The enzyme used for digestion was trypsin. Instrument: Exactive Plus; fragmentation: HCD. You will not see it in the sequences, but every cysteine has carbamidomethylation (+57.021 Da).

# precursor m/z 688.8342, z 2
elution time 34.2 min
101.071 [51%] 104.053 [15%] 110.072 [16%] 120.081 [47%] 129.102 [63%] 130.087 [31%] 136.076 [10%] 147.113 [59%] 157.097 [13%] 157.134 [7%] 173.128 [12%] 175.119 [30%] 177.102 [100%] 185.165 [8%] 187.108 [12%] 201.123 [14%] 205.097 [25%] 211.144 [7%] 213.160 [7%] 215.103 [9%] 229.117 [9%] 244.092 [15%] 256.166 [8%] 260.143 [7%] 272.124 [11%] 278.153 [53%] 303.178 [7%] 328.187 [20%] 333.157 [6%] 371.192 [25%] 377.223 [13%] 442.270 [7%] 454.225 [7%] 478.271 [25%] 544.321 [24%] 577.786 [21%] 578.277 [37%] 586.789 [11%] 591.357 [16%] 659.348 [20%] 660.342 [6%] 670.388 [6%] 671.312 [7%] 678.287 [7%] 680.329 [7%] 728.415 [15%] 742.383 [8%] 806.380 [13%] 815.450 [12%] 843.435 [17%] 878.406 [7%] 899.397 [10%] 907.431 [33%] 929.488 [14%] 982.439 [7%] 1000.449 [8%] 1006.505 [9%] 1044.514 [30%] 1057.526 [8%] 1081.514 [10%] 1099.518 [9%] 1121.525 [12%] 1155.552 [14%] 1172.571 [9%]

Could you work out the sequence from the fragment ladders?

With m/z 688.8342 and charge 2+, the precursor has a neutral mass of 1375.654 Da.

y series, C-terminal residue first, counted from water plus a proton (19.018):
y1 147.113: +128.095 = K
y2 278.153: +131.040 = M
y3 377.223: +99.070 = V
y4 478.271: +101.048 = T
y5 591.357: +113.086 = L/I
y6 728.415: +137.058 = H
y7 815.450: +87.035 = S
y8 929.488: +114.038 = N
y9 1044.514: +115.026 = D
y10 1172.571: +128.057 = Q
From the final y ion to the whole peptide (MH+): 204.09 = a gap, perhaps F + G

b ions read from the N-terminal end; the starting point is a proton (1.007):
b2 205.097: +204.090 = a gap, perhaps F + G
b3 333.157: +128.060 = Q
b ion 899.397: +566.240 = a gap, left open
b ion 1000.449: +101.052 = T
b ion 1099.518: +99.069 = V
From the last b ion to the whole peptide (MH+ - H2O): 259.13 = a gap, perhaps K + M

Reading, N- to C-terminus: (204.090 Da)QDNSHLTVMK (unresolved stretches are given as masses). L is written for L/I.

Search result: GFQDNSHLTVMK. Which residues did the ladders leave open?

GF accounts for the 204.090 gap (calc. 204.090).
Its calculated mass is 1375.655 Da, and the precursor gives 1375.654.

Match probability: 99%
What each peak is:
101.071  imm Q
104.053  imm M
110.072  imm H
120.081  imm F
129.102  y1-H2O
130.087  y1-NH3
147.113  y1
173.128  int. TV-CO
177.102  a2
201.123  int. TV
205.097  b2
244.092  int. QD
260.143  y2-H2O
278.153  y2
333.157  b3
377.223  y3
478.271  y4
577.786  y10-H2O(2+)
578.277  y10-NH3(2+)
586.789  y10(2+)
591.357  y5
680.329  parent-NH3(2+)
728.415  y6
815.450  y7
899.397  b8
929.488  y8
982.439  b9-H2O
1000.449  b9
1044.514  y9
1081.514  b10-H2O
1099.518  b10
1155.552  y10-NH3
1172.571  y10